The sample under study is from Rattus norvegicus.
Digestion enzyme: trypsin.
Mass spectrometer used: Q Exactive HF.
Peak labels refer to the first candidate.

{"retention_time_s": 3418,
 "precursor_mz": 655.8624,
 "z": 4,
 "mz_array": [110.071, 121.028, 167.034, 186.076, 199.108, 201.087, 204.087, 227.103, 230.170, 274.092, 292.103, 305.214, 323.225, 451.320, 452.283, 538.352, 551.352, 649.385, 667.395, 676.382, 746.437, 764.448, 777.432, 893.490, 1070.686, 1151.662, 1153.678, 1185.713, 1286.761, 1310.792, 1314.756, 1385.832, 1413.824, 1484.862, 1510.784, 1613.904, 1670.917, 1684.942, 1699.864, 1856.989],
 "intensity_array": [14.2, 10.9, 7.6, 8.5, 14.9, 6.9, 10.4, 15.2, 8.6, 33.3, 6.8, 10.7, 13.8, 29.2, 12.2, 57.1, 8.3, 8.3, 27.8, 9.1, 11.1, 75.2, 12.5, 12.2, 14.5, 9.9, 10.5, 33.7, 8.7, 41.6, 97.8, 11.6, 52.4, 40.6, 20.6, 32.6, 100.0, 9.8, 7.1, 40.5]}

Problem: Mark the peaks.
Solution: {"y1": 451.320, "y2": 538.352, "y3": 667.395, "y4": 764.448, "b1": 452.283, "b2": 551.352, "b4": 1070.686, "b5": 1185.713, "b6": 1314.756, "b7": 1413.824, "b8": 1484.862, "b9": 1613.904, "b10": 1684.942, "b12": 1856.989, "y3-H2O": 649.385, "y4-H2O": 746.437, "a6": 1286.761, "a7": 1385.832, "internal PE-CO": 199.108, "internal AE": 201.087, "internal PE": 227.103, "whole tag": 305.214}

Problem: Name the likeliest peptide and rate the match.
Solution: [TMTpro]-FVSK[TMTpro]DEVAEAGDPESK[TMTpro]
Estimated probability: 0.99

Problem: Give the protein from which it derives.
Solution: Huntingtin (Htt, P51111), residues 618 to 633.